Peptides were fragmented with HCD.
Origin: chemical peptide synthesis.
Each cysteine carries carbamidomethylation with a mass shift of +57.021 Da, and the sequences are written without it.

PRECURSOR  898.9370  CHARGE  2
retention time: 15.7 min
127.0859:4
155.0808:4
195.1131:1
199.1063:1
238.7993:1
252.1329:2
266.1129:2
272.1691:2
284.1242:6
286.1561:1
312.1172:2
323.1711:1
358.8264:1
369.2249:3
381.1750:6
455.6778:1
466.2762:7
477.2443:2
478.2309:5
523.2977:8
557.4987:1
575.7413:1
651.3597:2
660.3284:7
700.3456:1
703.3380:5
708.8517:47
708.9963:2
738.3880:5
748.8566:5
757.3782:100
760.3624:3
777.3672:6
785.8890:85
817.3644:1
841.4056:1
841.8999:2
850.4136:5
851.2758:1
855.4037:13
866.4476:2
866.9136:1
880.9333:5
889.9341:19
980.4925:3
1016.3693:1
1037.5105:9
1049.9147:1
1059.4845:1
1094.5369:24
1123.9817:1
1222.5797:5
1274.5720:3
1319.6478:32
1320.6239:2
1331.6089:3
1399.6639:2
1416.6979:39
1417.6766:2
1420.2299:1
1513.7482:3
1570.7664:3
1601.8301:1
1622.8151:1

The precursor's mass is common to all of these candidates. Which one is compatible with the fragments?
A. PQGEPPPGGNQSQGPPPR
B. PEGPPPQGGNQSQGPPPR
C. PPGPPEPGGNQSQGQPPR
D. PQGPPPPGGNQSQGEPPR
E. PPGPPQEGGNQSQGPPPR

B; PEGPPPQGGNQSQGPPPR.

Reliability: very high
Matched peaks: internal-GP-CO = 127.0859, internal-GP = 155.0808, internal-PP = 195.1131, a(2)+ = 199.1063, internal-GPP = 252.1329, b(3)-H2O+ = 266.1129, y(2)+ = 272.1691, b(3)+ = 284.1242, internal-PPQ = 323.1711, y(3)+ = 369.2249, b(4)+ = 381.1750, y(4)+ = 466.2762, internal-PPPQG = 477.2443, b(5)+ = 478.2309, y(5)+ = 523.2977, y(6)+ = 651.3597, y(13)++ = 660.3284, y(14)-NH3++ = 700.3456, b(7)+ = 703.3380, y(14)++ = 708.8517, y(7)+ = 738.3880, y(15)-NH3++ = 748.8566, y(15)++ = 757.3782, b(8)+ = 760.3624, y(16)-NH3++ = 777.3672, y(16)++ = 785.8890, y(17)-H2O++ = 841.4056, y(17)-NH3++ = 841.8999, y(17)++ = 850.4136, y(8)+ = 866.4476, precursor-H2O++ = 889.9341, y(9)+ = 980.4925, y(10)+ = 1037.5105, b(11)+ = 1059.4845, y(11)+ = 1094.5369, y(12)+ = 1222.5797, b(13)+ = 1274.5720, y(13)+ = 1319.6478, b(14)+ = 1331.6089, y(14)-NH3+ = 1399.6639, y(14)+ = 1416.6979, y(15)+ = 1513.7482, y(16)+ = 1570.7664